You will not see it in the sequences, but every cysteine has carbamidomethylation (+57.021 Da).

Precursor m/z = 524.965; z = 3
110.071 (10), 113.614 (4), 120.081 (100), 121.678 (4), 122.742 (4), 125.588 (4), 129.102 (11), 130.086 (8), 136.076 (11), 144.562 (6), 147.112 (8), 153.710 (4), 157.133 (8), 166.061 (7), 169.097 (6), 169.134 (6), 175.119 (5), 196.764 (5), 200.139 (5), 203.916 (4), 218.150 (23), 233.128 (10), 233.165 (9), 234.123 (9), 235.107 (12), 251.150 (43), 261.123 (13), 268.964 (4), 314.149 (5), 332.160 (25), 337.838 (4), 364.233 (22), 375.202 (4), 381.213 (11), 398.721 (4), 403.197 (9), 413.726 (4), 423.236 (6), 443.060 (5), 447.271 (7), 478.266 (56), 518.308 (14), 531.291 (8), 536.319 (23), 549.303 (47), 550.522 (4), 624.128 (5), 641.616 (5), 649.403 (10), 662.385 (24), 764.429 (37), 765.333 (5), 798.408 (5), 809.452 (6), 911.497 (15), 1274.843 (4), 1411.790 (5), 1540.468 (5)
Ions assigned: 147.112 [y1 +K], 218.150 [y2 +A], 381.213 [y3 +Y], 478.266 [y4 +P], 549.303 [y5 +A], 662.385 [y6 +L], 809.452 [y7 +F], 251.150 [b2 +LH], 364.233 [b3 +I], 536.319 [b5 +TA], 649.403 [b6 +L], 764.429 [b7 +D], 911.497 [b8 +F], 129.102 [y1-H2O], 130.086 [y1-NH3], 200.139 [y2-H2O], 447.271 [b4-H2O], 518.308 [b5-H2O], 169.097 [internal AP], 233.128 [internal PY-CO], 235.107 [internal YA], 261.123 [internal PY], 332.160 [internal APY], 403.197 [internal APYA], 423.236 [internal HITA], 110.071 [H immonium], 120.081 [F immonium], 136.076 [Y immonium]
Matches:
#1 LHITALDFLAPYAK, 99%
Modifications: none
Theoretical neutral mass: 1571.8712 Da
Matched intensity: 79%
Cleavages seen: 11 of 13
Source protein: 60S ribosome subunit biogenesis protein NIP7 homolog (nip7, A0A8C4IMV5)
Position in protein: 81-94

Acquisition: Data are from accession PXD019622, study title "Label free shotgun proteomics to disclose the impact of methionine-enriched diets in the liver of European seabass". Taxon: Dicentrarchus labrax. Sample conditions: material: liver; time: 85 days of feeding. Peptides were produced with trypsin as the protease. Instrument | Q Exactive.